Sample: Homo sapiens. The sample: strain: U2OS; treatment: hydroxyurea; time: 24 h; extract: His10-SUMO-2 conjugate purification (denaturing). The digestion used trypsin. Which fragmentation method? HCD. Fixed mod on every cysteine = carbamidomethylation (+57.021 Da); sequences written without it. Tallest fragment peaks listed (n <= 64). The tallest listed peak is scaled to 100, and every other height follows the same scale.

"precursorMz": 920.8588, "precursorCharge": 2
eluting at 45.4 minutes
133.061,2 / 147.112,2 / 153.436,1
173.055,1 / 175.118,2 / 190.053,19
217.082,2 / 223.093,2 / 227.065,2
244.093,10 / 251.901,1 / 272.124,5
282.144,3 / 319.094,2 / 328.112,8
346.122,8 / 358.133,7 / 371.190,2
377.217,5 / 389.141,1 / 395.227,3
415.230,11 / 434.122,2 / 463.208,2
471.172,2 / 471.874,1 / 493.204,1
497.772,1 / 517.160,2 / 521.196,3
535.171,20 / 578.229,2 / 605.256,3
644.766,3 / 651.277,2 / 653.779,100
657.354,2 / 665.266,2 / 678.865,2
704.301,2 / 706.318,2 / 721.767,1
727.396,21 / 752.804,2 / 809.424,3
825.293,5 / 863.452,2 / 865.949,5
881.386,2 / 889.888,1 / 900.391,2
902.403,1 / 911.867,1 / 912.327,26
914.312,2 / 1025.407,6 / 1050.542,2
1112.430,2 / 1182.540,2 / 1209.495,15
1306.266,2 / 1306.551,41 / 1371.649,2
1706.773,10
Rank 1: (ac)-M(ox)EDTPPSLSCSDCQR (very high, 99%)
Modifications: acetylation on the N-terminus and oxidation on M1
Precursor mass error: -2.3 ppm
Bonds covered: 13 of 14
Protein: Zinc finger protein 646 (ZNF646, O15015)
Taxon: Homo sapiens
Observed mass: 1839.703 Da
Residues the ladder does not order: C13-Q14
Assignments:
y1	175.118
b1	190.053
DT internal	217.082
PPS internal	282.144
b2	319.094
EDT-H2O internal	328.112
EDT internal	346.122
PPSL internal	395.227
b3	434.122
y3	463.208
b4-CH4SO	471.172
b4-H2O	517.160
b4	535.171
y4	578.229
y10 2+	605.256
y11-H2O 2+	644.766
y11 2+	653.779
y5	665.266
y12 2+	704.301
y13-H2O 2+	752.804
y6	825.293
precursor-H2O 2+	911.867
y7	912.327
y8	1025.407
y9	1112.430
y10	1209.495
y11	1306.551